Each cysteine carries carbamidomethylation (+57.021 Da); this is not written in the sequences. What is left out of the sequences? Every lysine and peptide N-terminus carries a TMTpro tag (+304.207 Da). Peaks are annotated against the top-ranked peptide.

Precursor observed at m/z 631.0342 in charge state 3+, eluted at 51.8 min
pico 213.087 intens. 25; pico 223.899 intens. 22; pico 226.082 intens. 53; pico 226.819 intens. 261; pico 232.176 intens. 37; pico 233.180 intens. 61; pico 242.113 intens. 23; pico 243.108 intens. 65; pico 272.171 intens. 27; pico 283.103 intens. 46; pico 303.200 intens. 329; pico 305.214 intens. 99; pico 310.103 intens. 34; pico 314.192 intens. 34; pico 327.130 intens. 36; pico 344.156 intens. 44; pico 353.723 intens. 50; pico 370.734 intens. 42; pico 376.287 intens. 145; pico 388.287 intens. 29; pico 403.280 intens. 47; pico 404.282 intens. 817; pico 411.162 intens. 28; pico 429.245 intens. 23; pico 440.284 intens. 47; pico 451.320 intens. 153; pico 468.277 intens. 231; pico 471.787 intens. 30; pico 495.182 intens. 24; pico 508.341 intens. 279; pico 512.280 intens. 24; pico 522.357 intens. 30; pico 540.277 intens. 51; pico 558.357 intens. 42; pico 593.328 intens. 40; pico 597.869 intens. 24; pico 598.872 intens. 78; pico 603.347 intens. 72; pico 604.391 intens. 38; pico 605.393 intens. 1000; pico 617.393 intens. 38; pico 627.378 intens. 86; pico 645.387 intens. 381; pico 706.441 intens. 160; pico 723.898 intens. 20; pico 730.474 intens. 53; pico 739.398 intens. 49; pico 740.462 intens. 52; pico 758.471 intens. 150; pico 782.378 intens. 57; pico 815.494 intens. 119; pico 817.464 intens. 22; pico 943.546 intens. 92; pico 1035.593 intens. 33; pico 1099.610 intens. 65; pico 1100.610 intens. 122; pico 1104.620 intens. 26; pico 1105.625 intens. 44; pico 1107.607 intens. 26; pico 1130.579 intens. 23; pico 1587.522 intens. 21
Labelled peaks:
y1 +K	451.32
y2 +G	508.34
y3 +P	605.39
y3^2	303.20
y4 +T	706.44
y4^2	353.72
b1 +V	404.28
b3 +PG	558.36
b4 +S	645.39
b5 +I	758.47
b6 +G	815.49
b7 +Q	943.55
y5-17	817.46
b4-18	627.38
b5-18	740.46
a1	376.29
a4	617.39
a5	730.47
internal PGS	242.11
internal QN	243.11
internal NQT	344.16
internal PGSIGQ	540.28
intact tag	305.21
ID: VPGSIGQNQTPGK
Confidence: 99%
Modified residues: only the fixed ones | Molecular formula: C70[13C]14H141N19[15N]4O25 | Matched intensity: 69% | Cleavages seen: 10 of 12 | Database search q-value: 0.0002 | Precursor neutral mass: 1890.081 Da

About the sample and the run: Digestion of the proteins employed trypsin. Spectra were acquired on Orbitrap Fusion Lumos.